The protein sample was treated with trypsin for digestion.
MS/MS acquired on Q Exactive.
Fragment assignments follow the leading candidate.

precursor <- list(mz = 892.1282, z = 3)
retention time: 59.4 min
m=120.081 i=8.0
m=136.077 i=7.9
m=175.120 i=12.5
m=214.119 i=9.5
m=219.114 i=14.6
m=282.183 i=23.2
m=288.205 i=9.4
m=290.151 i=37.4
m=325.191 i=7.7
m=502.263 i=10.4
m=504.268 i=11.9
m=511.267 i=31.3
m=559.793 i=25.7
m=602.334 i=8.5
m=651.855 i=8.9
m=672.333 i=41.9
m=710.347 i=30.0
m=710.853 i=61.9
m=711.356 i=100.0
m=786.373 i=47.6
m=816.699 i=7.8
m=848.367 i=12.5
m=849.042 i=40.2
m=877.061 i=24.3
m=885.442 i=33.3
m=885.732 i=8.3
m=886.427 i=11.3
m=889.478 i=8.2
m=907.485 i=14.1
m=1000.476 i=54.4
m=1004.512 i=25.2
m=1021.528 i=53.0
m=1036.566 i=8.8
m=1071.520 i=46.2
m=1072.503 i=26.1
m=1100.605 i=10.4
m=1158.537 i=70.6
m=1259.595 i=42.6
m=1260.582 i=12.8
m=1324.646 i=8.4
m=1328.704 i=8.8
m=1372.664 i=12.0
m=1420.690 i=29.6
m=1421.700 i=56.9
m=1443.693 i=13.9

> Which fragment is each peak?
175.120 = y1+, 672.333 = y6+, 786.373 = y7+, 885.442 = y8+, 1000.476 = y9+, 1071.520 = y10+, 1158.537 = y11+, 1259.595 = y12+, 1372.664 = y13+, 1443.693 = y14+, 907.485 = b9+, 1021.528 = b10+, 511.267 = b10++, 559.793 = b11++, 651.855 = b13++, 889.478 = b9-H2O+, 1004.512 = b10-NH3+, 502.263 = b10-H2O++, 214.119 = int. VN, 282.183 = int. PLA, 325.191 = int. NPL

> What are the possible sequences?
QVAMHVAAVNPLALTSADVNPEAAER
Chance of being right: 0.99
Runners-up: -

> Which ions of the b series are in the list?
b9, b10, b11 and b13.

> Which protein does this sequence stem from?
Elongation factor Ts (tsf, Q57CX8), residues 185 to 210.

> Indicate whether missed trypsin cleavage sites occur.
Zero missed sites.

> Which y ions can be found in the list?
y1, y6, y7, y8, y9, y10, y11, y12, y13 and y14.